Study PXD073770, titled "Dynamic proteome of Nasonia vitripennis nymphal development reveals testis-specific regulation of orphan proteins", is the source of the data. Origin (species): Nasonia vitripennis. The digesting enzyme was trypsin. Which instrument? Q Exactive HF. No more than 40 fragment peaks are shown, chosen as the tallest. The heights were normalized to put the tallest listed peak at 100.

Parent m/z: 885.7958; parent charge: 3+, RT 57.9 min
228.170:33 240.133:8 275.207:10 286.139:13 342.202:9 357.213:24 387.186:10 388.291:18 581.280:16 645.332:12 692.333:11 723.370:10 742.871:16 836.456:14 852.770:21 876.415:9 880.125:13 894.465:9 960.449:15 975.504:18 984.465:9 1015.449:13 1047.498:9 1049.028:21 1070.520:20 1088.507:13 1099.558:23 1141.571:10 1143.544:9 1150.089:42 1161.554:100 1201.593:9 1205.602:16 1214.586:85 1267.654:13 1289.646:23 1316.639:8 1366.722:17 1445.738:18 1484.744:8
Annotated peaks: 228.170 [b2]; 275.207 [y2]; 342.202 [DLL internal]; 357.213 [b3]; 388.291 [y3]; 581.280 [y10++]; 645.332 [y11++]; 723.370 [y13++]; 836.456 [y15++]; 852.770 [y22+++]; 880.125 [parent-NH3+++]; 975.504 [y17++]; 984.465 [b8]; 1049.028 [y18++]; 1099.558 [y19++]; 1141.571 [y20-NH3++]; 1143.544 [y10-H2O]; 1150.089 [y20++]; 1161.554 [y10]; 1205.602 [y21-H2O++]; 1267.654 [b11]; 1289.646 [y11]; 1366.722 [b12]; 1445.738 [y13]
Suggested sequence: VKETTFYDLLGVKPGC(cam)SQEDLKK (0.99)
Explained intensity: 66%; Bonds covered: 13 of 22; Protein: Uncharacterized protein (A0A7M7T8T3); Protein positions: 2-24; Observed mass: 2654.366 Da; Stretches of unproven order: Y7-D8, P14-D20